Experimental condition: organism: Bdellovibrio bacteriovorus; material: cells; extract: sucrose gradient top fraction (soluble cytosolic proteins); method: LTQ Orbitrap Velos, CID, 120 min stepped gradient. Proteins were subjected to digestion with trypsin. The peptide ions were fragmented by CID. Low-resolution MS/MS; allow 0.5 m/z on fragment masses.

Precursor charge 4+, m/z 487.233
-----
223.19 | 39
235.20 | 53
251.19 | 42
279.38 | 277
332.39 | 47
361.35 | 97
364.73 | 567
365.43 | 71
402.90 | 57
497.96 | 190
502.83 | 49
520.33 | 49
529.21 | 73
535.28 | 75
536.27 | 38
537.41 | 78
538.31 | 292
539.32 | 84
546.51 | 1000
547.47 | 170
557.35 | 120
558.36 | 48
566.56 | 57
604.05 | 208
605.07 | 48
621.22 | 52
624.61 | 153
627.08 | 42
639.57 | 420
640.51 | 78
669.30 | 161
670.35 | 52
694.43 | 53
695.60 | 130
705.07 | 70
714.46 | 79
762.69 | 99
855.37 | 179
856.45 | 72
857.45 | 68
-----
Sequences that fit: {"HIATDMADPHYHPVWR": "99%"}
Intensity explained: 75% | Backbone bonds with an ion: 10 of 15 | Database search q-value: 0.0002 | Protein: Dihydroorotase (pyrC, Q6MJT0) | Protein's organism: Bdellovibrio bacteriovorus | Observed mass: 1944.903 Da
What each peak is: 546.51: y8(2+), 364.73: y8(3+), 639.57: y10(2+), 538.31: b5, 279.38: y4(2+), 604.05: y9(2+), 497.96: y7(2+), 855.37: b8, 669.30: b6, 695.60: b12(2+), 557.35: y4, 762.69: y12(2+), 361.35: y2, 856.45: b8 iso1, 705.07: y11(2+), 694.43: y5, 670.35: b6 iso1, 520.33: b5-H2O, 558.36: y4 iso1, 251.19: b2, 223.19: a2